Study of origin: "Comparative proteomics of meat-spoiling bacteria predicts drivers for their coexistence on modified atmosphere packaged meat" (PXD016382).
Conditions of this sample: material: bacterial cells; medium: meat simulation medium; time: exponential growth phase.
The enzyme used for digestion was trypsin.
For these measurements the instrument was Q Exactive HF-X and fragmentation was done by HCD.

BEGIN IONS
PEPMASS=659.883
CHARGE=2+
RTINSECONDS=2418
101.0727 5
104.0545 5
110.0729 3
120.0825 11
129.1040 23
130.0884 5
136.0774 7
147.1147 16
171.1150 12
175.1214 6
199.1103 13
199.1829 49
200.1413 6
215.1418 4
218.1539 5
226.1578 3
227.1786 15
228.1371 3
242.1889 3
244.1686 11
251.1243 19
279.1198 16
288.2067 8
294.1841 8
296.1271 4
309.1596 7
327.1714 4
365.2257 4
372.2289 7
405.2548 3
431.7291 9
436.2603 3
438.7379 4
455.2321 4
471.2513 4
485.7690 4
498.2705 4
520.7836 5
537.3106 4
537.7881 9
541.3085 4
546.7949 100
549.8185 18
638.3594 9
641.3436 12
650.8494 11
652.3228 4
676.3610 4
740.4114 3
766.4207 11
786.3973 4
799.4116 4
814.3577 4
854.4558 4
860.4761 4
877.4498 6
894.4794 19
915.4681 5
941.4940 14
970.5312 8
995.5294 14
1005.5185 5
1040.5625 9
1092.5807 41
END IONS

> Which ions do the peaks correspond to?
{"y1": 147.1147, "y2": 294.1841, "y3": 365.2257, "y4": 436.2603, "y5": 537.3106, "y6": 638.3594, "y7": 766.4207, "y8": 894.4794, "y9": 995.5294, "y9^2": 498.2705, "y10": 1092.5807, "y10^2": 546.7949, "b2": 227.1786, "y1-H2O": 129.1040, "y1-NH3": 130.0884, "y8-NH3": 877.4498, "y8-H2O^2": 438.7379, "y10-H2O^2": 537.7881, "a2": 199.1829, "int. PT-CO": 171.1150, "int. PT": 199.1103, "int. PTQ-H2O": 309.1596, "int. PTQ": 327.1714, "int. PTQQ": 455.2321, "imm Q": 101.0727, "imm F": 120.0825}

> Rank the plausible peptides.
1. IIPTQQTTAAFK [0.99]

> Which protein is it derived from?
Exodeoxyribonuclease V subunit gamma (KIJ07_04115, A0ABS7V2L2, Leuconostoc gelidum), residues 748 to 759; the same sequence is also encoded elsewhere (other genes: 1).

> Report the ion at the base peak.
Identity of m/z 546.7949: y10^2 - the last 10 residues (PTQQTTAAFK), charge 2+.

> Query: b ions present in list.
b2.

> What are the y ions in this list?
y1, y2, y3, y4, y5, y6, y7, y8, y9 and y10.